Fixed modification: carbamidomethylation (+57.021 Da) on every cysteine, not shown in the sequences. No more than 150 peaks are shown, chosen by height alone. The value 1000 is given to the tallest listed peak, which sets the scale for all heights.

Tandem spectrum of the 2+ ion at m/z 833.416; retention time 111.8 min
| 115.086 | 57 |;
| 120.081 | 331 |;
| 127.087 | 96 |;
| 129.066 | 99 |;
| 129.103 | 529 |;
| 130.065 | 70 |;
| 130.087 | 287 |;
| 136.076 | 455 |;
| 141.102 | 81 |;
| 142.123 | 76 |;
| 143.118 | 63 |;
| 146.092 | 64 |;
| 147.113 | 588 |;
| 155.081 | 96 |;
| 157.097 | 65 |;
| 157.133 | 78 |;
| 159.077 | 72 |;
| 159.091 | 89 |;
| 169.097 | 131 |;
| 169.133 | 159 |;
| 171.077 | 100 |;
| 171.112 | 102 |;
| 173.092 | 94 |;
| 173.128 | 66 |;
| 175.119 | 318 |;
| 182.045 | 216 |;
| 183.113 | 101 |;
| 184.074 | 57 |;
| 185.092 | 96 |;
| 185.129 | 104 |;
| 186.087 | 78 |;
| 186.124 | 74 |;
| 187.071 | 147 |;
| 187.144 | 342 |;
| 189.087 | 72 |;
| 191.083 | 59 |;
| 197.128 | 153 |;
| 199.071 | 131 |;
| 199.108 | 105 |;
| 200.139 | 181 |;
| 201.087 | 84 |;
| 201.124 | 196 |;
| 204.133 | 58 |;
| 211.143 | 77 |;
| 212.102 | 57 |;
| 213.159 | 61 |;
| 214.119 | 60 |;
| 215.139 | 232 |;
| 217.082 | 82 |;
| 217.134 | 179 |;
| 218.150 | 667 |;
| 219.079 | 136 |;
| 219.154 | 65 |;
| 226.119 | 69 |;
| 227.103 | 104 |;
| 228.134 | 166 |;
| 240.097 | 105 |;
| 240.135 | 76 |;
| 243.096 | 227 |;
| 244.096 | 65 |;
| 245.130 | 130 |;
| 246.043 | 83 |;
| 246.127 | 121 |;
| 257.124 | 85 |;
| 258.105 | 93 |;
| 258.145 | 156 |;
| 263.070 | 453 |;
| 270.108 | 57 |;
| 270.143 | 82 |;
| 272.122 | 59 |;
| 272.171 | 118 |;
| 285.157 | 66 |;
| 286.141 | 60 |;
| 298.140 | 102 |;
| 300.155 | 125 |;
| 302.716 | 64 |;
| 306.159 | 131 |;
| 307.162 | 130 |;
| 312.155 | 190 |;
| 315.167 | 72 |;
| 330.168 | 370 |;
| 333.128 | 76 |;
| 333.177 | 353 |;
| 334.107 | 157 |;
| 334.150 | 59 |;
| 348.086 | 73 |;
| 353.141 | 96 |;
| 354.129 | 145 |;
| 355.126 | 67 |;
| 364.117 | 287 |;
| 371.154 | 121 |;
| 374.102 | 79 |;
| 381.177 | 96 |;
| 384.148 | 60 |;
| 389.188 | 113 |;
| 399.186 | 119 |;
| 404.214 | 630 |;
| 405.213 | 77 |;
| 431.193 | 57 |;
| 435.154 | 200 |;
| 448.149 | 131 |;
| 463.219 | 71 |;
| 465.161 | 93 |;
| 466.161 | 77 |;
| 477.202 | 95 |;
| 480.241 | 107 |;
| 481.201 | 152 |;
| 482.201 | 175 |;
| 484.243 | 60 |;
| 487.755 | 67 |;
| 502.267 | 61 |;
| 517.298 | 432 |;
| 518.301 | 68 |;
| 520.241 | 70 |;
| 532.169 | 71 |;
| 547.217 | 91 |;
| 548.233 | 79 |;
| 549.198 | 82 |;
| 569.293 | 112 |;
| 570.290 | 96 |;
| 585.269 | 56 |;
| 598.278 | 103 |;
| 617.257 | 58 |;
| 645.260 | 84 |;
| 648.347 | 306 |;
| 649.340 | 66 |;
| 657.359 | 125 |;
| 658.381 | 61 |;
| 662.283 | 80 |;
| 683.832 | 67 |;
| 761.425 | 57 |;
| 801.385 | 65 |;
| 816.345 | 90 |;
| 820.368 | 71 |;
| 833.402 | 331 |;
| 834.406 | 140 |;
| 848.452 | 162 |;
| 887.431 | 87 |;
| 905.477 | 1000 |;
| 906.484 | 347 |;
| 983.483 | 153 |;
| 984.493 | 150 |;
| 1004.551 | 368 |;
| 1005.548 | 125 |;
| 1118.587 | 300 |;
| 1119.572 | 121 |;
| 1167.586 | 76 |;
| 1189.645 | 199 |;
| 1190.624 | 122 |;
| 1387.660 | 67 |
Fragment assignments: 129.103 [y1-H2O]; 130.087 [y1-NH3]; 147.113 [y1]; 157.097 [internal-VG]; 157.133 [internal-IA-CO]; 159.077 [internal-AD-CO]; 185.129 [internal-IA]; 186.087 [internal-AN]; 186.124 [internal-NV-CO]; 187.071 [internal-AD]; 187.144 [a2]; 189.087 [internal-TD-CO]; 191.083 [internal-M[Oxidation]A-CO]; 197.128 [b2-H2O]; 199.071 [internal-TD-H2O]; 200.139 [y2-H2O]; 201.124 [y2-NH3]; 214.119 [internal-NV]; 215.139 [b2]; 217.082 [internal-TD]; 218.150 [y2]; 219.079 [internal-M[Oxidation]A]; 219.154 [y2 isotope]; 240.135 [internal-GSL-H2O]; 245.130 [internal-LM]; 258.145 [internal-GSL]; 263.070 [internal-DM[Oxidation]]; 285.157 [internal-ANV]; 300.155 [internal-IAD]; 312.155 [b3-H2O]; 315.167 [y3-H2O]; 330.168 [b3]; 333.177 [y3]; 334.107 [internal-DM[Oxidation]A]; 364.117 [internal-TDM[Oxidation]]; 389.188 [internal-GSLM]; 404.214 [y4]; 405.213 [y4 isotope]; 431.193 [internal-MIAD]; 435.154 [internal-TDM[Oxidation]A]; 448.149 [internal-DM[Oxidation]AN]; 477.202 [b4]; 484.243 [b5-CH4SO]; 517.298 [y5]; 518.301 [y5 isotope]; 520.241 [a5]; 548.233 [b5]; 645.260 [b6-NH3]; 648.347 [y6]; 662.283 [b6]; 761.425 [y7]; 848.452 [y8]; 905.477 [y9]; 906.484 [y9 isotope]; 1004.551 [y10]; 1005.548 [y10 isotope]; 1118.587 [y11]
Possible identities:
1. ITDM[Oxidation]ANVGSLMIADAK, probability 99%
Share of listed intensity explained: 54%; Cleavages seen: 14 of 15; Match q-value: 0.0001; Protein: Late endosomal/lysosomal adaptor and MAPK and MTOR activator 5 (lmtr-5, O17268); Protein's organism: Caenorhabditis elegans; Measured neutral mass: 1664.817 Da; Residues the ladder does not order: I1-T2

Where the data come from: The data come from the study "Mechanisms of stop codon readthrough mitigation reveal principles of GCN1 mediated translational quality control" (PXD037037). The study covers Caenorhabditis elegans and Homo sapiens. The digesting enzyme was trypsin. Spectra were acquired by HCD fragmentation; the instrument was Q Exactive HF.